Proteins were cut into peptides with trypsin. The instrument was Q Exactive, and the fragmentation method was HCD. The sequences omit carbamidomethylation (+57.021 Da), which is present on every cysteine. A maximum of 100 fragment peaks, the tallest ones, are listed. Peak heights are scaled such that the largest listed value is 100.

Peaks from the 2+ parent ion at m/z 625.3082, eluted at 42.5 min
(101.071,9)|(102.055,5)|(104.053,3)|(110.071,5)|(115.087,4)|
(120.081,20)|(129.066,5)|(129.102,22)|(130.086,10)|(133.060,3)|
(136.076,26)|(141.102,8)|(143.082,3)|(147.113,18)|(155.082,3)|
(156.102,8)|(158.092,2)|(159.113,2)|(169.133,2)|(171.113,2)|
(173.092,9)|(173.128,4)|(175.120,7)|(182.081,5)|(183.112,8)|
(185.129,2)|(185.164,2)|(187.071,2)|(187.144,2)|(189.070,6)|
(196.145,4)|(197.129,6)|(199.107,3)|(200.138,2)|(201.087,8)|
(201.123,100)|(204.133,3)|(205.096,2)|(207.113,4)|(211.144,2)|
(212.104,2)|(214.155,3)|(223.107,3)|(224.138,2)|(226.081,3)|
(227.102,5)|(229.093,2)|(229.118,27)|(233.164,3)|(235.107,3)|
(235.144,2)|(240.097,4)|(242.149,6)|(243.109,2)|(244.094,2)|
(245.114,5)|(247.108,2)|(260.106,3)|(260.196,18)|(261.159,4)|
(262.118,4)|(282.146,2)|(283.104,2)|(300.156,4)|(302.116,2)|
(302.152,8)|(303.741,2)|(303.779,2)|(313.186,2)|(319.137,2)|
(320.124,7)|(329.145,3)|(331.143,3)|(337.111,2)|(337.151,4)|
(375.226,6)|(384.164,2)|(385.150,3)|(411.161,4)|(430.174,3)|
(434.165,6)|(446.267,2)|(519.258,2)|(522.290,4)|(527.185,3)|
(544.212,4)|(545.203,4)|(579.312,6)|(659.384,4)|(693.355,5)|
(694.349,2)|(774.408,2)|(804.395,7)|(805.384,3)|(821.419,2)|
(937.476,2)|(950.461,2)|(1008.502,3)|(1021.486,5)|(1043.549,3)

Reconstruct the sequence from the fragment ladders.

The precursor, m/z 625.3082 with charge state 2+, has neutral mass 1248.602 Da.

We read the y series from the C-terminus, starting from water plus a proton (19.018):
y1 147.113: +128.095 = K
y2 260.196: +113.083 = L/I
y3 375.226: +115.030 = D
y4 522.290: +147.064 = F
y5 579.312: +57.022 = G
y6 693.355: +114.043 = N
y7 821.419: +128.064 = Q
y8 950.461: +129.042 = E
y9 1021.486: +71.025 = A
The gap from the last y ion to the whole peptide (MH+) is 228.12, which corresponds to a gap consistent with D + L/I, or E + V

The b-ion series, read from the N-terminus, with a start of 1.007 (one proton):
b2 229.118: +228.111 = a gap consistent with D + L/I, or E + V, or M + P
b3 300.156: +71.038 = A

From these steps alone: (228.111 Da)AEQNGFDLK. Mass does not tell L from I, so L stands for either.

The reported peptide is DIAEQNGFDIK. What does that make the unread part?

- DI: calculated 228.111, observed 228.111
The whole peptide comes to 1248.599 Da, against 1248.602 measured.

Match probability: 0.99
What each peak is: 201.123 a_2; 229.118 b_2; 129.102 y_1-H2O; 120.081 imm F; 147.113 y_1; 260.196 y_2; 130.086 y_1-NH3; 173.092 int(AE-CO); 101.071 imm Q; 201.087 int(AE); 804.395 y_7-NH3; 320.124 int(GFD); 375.226 y_3; 434.165 int(NGFD); 579.312 y_5; 693.355 y_6; 1021.486 y_9; 102.055 imm E; 300.156 b_3; 522.290 y_4; 329.145 int(AEQ); 243.109 int(QN); 282.146 b_3-H2O; 950.461 y_8; 185.129 int(IA); 821.419 y_7; 319.137 int(NGF); 205.096 int(GF)